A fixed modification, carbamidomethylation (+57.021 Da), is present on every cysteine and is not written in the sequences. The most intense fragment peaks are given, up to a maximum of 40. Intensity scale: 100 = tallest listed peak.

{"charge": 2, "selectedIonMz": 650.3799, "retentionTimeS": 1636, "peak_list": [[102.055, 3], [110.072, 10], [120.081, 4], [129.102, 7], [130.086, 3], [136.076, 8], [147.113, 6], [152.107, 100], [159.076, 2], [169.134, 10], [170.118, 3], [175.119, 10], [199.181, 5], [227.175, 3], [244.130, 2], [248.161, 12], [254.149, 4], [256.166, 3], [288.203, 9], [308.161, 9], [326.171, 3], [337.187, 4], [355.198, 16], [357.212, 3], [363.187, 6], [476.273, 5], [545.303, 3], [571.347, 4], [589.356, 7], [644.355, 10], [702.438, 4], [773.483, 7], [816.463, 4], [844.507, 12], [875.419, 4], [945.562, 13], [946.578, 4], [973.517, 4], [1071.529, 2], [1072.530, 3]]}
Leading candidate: TGK[Crotonyl]TAAILLDTK (99%)
Elemental formula: C58H102N14O19
Calculated monoisotopic mass: 1298.7446 Da
Bonds covered: 10 of 11
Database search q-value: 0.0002
Labelled peaks:
mz,ion
147.11,y1
248.16,y2
363.19,y3
476.27,y4
589.36,y5
702.44,y6
773.48,y7
844.51,y8
945.56,y9
571.35,y10^2
159.08,b2
355.20,b3
129.10,y1-H2O
130.09,y1-NH3
337.19,b3-H2O
244.13,internal TAA
256.17,internal AAI
357.21,internal TAAI

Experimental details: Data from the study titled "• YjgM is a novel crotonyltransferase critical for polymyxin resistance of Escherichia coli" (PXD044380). Sample organism: Escherichia coli. The sample: material: whole-cell protein; genotype: wild type; extract: crotonyl-lysine peptide enrichment. Enzyme used for proteolysis: trypsin. These are HCD spectra acquired on Q Exactive.